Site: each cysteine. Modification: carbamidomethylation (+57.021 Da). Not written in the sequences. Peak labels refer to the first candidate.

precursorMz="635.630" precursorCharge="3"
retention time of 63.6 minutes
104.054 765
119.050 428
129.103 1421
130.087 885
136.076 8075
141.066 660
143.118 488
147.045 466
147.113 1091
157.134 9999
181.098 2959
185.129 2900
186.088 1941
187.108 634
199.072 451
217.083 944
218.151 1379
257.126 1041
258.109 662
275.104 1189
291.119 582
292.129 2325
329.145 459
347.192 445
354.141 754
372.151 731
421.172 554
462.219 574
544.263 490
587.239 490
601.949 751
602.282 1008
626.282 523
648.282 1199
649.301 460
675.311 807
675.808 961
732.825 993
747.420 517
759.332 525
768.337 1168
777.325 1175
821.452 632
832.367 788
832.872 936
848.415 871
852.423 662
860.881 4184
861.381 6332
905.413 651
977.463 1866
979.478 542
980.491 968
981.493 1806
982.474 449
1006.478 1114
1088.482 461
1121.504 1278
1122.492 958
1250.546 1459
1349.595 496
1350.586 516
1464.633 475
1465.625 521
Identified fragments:
147.113,y(1) +K
218.151,y(2) +A
347.192,y(3) +E
462.219,y(4) +D
648.282,y(6) +GE
777.325,y(7) +E
905.413,y(8) +K
1006.478,y(9) +T
1121.504,y(10) +D
1250.546,y(11) +E
1349.595,y(12) +V
675.311,y(12)^2
1464.633,y(13) +D
732.825,y(13)^2
768.337,y(14)^2 +A
832.367,y(16)^2 +GA
860.881,y(17)^2 +G
185.129,b(2) +AL
129.103,y(1)-18
130.087,y(1)-17
759.332,y(14)-18^2
649.301,b(14)-17^2
157.134,a(2)
186.088,int(GGA)
199.072,int(DT-18)
217.083,int(DT)
257.126,int(GGAA)
258.109,int(AAD)
675.808,y(12)^2 isotope
832.872,y(16)^2 isotope
861.381,y(17)^2 isotope
1465.625,y(13) isotope
Proposed sequence: ALGGAADVEDTKEGEDEAK
Confidence: 99%
Other contenders: -
Modifications: none; Molecular formula: C77H125N21O35; Theoretical neutral mass: 1903.8647 Da; Share of listed intensity explained: 59%; Protein: 1-phosphatidylinositol 4,5-bisphosphate phosphodiesterase beta-3 (PLCB3, Q01970); Residues: 1011-1029; Species: Homo sapiens; Precursor neutral mass: 1903.868 Da

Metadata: The biological source of the sample is Homo sapiens. Sample details: material: cultured cells; method: SILAC triplex (light, medium, heavy), Q Exactive HCD DDA; mixed cell types: embryonic stem cells, embryonic stem cell-derived MSC, bone marrow-derived MSC; extract: chromatin-bound protein fraction; fraction: 1. The peptide ions were fragmented by HCD.